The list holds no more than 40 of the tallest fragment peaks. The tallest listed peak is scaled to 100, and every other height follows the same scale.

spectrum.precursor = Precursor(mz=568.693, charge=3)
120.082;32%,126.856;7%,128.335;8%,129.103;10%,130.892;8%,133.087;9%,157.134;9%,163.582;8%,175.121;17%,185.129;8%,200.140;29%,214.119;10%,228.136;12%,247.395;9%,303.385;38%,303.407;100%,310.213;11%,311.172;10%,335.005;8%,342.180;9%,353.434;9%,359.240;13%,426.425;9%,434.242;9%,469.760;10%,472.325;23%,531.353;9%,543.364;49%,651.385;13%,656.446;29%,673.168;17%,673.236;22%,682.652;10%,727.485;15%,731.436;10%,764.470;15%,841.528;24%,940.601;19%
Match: NINPVLLVNALALAIR (firm, 99%)
Modifications: none; Theoretical neutral mass: 1703.0458 Da; Explained intensity: 48%; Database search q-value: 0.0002; Source protein: Fat-body protein 1 (Fbp1, Q04691); Observed mass: 1703.057 Da
Matched peaks: 175.121 y1 +R, 359.240 y3 +AI, 472.325 y4 +L, 543.364 y5 +A, 656.446 y6 +L, 727.485 y7 +A, 841.528 y8 +N, 940.601 y9 +V, 228.136 b2 +NI, 342.180 b3 +N, 651.385 b6 +PVL, 764.470 b7 +L, 200.140 a2, 157.134 internal AL-CO, 185.129 internal AL, 214.119 internal VN, 310.213 internal PVL, 311.172 internal NPV

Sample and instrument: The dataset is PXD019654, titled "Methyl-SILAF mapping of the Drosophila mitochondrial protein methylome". The sample under study is from Drosophila melanogaster. Protease for the digest: trypsin. The fragments were produced by HCD.